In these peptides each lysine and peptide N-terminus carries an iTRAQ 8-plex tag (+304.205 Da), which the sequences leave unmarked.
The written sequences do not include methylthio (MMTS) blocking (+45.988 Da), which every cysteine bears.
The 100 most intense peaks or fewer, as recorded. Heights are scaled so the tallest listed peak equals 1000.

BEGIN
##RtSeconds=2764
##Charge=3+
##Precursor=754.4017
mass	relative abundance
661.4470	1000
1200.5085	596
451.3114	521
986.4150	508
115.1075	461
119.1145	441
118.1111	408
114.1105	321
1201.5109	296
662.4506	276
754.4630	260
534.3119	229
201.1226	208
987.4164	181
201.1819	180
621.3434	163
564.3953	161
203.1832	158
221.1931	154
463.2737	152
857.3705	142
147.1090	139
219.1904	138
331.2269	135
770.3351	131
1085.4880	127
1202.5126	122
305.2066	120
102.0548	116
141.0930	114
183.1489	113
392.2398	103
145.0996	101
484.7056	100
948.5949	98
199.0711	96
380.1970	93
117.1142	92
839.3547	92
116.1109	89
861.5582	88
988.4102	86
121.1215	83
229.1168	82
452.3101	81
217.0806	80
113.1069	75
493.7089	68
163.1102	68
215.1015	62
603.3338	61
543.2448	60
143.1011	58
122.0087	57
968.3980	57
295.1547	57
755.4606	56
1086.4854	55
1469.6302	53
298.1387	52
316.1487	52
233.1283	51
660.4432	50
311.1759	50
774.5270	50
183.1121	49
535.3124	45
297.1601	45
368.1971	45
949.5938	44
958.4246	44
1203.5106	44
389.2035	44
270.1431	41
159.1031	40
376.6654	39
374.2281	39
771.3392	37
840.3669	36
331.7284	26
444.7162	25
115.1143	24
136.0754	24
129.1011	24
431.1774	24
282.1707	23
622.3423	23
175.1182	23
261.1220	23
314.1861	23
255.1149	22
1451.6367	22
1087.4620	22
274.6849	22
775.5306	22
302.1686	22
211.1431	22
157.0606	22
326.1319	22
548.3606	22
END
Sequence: SAASCSEVDISSLPLK [0.99]
Mods: only the fixed ones
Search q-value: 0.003
Measured neutral mass: 2260.183 Da
Specificity: one end was not made by the enzyme
Stretches of unproven order: none
Assigned peaks: y3 (661.4470) | b9 (1200.5085) | y1 (451.3114) | b7 (986.4150) | reporter ion (115.1075) | reporter ion (119.1145) | reporter ion (118.1111) | reporter ion (114.1105) | b9 iso1 (1201.5109) | y3 iso1 (662.4506) | b3 (534.3119) | IS internal (201.1226) | b7 iso1 (987.4164) | b4 (621.3434) | y2 (564.3953) | b2 (463.2737) | b6 (857.3705) | y3²⁺ (331.2269) | b5 (770.3351) | b8 (1085.4880) | b9 iso2 (1202.5126) | intact tag (305.2066) | Imm-E (102.0548) | LP-CO internal (183.1489) | b1 (392.2398) | y6 (948.5949) | reporter ion (117.1142) | b6-H2O (839.3547) | reporter ion (116.1109) | y5 (861.5582) | reporter ion (121.1215) | EV internal (229.1168) | SE internal (217.0806) | reporter ion (113.1069) | VD internal (215.1015) | b4-H2O (603.3338) | b7-H2O (968.3980) | b8 iso1 (1086.4854) | b12-H2O (1469.6302) | SEV-H2O internal (298.1387) | SEV internal (316.1487) | y4 (774.5270) | IS-H2O internal (183.1121) | b3 iso1 (535.3124) | y6 iso1 (949.5938) | b9 iso3 (1203.5106) | b5 iso1 (771.3392) | y3²⁺ iso1 (331.7284) | reporter ion (115.1143) | b4 iso1 (622.3423) | y4 iso1 (775.5306) | LP internal (211.1431)

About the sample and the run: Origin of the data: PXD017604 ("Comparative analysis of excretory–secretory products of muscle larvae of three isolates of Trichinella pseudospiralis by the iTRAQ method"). The sample was prepared from Trichinella pseudospiralis. Sample conditions: material: excretory-secretory products of muscle larvae; time: muscle larva stage; isolates mixed: USA, Australia, Russia (2 channels each). Cleaved with trypsin. The mass spectrometer used for acquisition was Q Exactive.